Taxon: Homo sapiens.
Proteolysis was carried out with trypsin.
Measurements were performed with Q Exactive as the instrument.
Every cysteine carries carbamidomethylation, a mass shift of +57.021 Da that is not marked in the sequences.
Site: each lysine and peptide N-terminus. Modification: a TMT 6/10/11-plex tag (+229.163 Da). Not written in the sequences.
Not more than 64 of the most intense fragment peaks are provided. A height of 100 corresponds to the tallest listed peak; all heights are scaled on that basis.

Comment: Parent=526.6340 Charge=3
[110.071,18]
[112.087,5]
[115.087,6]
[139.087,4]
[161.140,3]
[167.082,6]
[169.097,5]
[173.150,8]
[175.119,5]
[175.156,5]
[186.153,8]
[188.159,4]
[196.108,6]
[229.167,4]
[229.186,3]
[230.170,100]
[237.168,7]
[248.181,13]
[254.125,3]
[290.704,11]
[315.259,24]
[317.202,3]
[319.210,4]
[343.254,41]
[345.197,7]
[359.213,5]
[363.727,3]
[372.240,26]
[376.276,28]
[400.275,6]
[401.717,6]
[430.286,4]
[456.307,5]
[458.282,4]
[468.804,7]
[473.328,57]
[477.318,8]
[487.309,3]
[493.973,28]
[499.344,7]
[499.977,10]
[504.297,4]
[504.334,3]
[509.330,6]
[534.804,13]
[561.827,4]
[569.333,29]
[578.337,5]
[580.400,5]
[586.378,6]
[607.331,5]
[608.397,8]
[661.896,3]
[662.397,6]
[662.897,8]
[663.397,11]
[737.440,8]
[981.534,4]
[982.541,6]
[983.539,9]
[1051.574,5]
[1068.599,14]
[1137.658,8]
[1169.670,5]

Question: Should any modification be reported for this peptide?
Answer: Yes, phosphorylation on S3.

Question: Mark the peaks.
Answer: 230.170 (whole tag) | 473.328 (y2) | 343.254 (b1) | 569.333 (y8-H3PO4²⁺) | 493.973 (p-H3PO4³⁺) | 376.276 (y1) | 372.240 (y4²⁺) | 315.259 (a1) | 1137.658 (y8-H3PO4) | 608.397 (b4-H3PO4) | 737.440 (b5-H3PO4) | 237.168 (y2²⁺) | 509.330 (b3-H3PO4) | 112.087 (imm. R-NH3) | 456.307 (y2-NH3) | 504.297 (b7-H3PO4²⁺) | 363.727 (y4-NH3²⁺)

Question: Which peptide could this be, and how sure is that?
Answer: LPS[Phospho]VENRPK [0.99]

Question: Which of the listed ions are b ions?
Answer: b1.

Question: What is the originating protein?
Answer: Trinucleotide repeat-containing gene 18 protein (TNRC18, O15417), residues 2769 to 2777.

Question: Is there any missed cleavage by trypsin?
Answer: None present.

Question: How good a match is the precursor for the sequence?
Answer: The m/z should be 526.6321 in theory, so the error is +3.7 ppm.